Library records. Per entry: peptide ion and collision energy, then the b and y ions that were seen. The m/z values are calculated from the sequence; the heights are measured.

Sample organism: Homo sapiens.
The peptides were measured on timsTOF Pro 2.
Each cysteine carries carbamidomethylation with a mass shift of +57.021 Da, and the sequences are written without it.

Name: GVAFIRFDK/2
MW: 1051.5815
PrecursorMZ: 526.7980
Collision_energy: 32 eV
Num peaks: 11
228.134 99 b3
262.140 64 y2
375.203 62 b4
409.208 88 y3
488.287 58 b5
565.309 16 y4
644.388 45 b6
678.393 63 y5
825.462 70 y6
896.499 100 y7
906.483 63 b8

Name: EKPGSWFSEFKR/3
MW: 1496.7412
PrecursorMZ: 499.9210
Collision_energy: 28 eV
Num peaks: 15
355.198 35 b3
450.282 9 y3
499.251 16 b5
500.256 41 y7^2
543.772 69 y8^2
572.283 11 y9^2
579.325 54 y4
620.809 100 y10^2
666.357 47 y5
685.330 29 b6
813.425 20 y6
999.505 20 y7
1086.537 20 y8
1143.558 22 y9
1240.611 10 y10

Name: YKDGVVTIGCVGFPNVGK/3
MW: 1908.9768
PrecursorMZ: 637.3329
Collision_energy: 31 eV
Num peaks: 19
257.653 91 y5^2
331.187 81 y6^2
409.232 52 y8^2
464.214 66 b4
489.247 81 y9^2
514.298 44 y5
547.271 75 b10^2
563.282 19 b5
661.367 46 y6
674.358 90 y13^2
718.388 100 y7
747.377 31 b14^2
763.398 31 b7
817.457 49 y8
876.483 29 b8
933.504 38 b9
977.487 28 y9
1034.509 6 y10
1093.535 50 b10

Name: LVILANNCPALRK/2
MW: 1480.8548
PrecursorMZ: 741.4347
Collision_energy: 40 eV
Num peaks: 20
213.160 45 b2
303.214 29 y2
326.244 69 b3
416.298 15 y3
439.328 67 b4
487.335 32 y4
510.365 20 b5
584.388 95 y5
624.408 24 b6
738.451 26 b7
744.419 44 y6
858.461 61 y7
898.482 17 b8
972.504 71 y8
995.534 22 b9
1043.542 90 y9
1066.571 21 b10
1156.625 100 y10
1269.710 54 y11
1335.757 3 b12

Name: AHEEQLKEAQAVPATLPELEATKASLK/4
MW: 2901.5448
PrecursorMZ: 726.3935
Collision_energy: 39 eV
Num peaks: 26
483.238 68 b8^2
546.361 19 y5
582.786 71 b10^2
593.838 100 y11^2
595.247 71 b5
618.304 27 b11^2
647.409 46 y6
650.380 43 y12^2
667.839 96 b12^2
700.903 60 y13^2
708.331 70 b6
718.446 87 y7
736.422 66 y14^2
751.884 56 b14^2
784.948 42 y15^2
836.426 9 b7
847.488 54 y8
858.949 42 b16^2
960.572 55 y9
965.469 54 b8
1098.118 86 y21^2
1186.668 26 y11
1235.601 21 b11
1299.752 49 y12
1334.670 29 b12
1568.889 51 y15

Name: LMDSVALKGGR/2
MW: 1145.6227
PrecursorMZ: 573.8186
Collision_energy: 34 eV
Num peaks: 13
245.132 36 b2
289.162 30 y3
360.159 31 b3
417.257 48 y4
447.191 27 b4
530.341 100 y5
546.259 43 b5
601.378 87 y6
617.296 17 b6
700.446 17 y7
787.478 36 y8
902.505 92 y9
1033.546 28 y10

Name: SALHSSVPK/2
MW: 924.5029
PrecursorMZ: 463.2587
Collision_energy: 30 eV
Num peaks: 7
272.160 23 b3
343.234 34 y3
409.219 32 b4
654.357 100 y6
767.441 62 y7
779.405 11 b8
838.478 14 y8

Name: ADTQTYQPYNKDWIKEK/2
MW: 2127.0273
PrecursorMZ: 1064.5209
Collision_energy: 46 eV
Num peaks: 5
416.178 72 b4
680.289 73 b6
703.414 34 y5
818.441 100 y6
1320.695 77 y10

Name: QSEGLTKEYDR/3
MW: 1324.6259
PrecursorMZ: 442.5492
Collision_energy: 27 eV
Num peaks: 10
290.146 71 y2
406.201 70 y6^2
453.209 60 y3
491.254 77 y8^2
555.775 53 y9^2
582.252 100 y4
599.291 95 y10^2
710.347 52 y5
811.394 60 y6
924.479 39 y7

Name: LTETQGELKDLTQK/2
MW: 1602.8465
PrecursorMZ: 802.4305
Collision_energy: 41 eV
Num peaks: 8
489.303 71 y4
573.288 97 b5
974.552 100 y8
1000.531 79 b9
1031.573 73 y9
1159.632 71 y10
1329.690 91 b12
1457.748 42 b13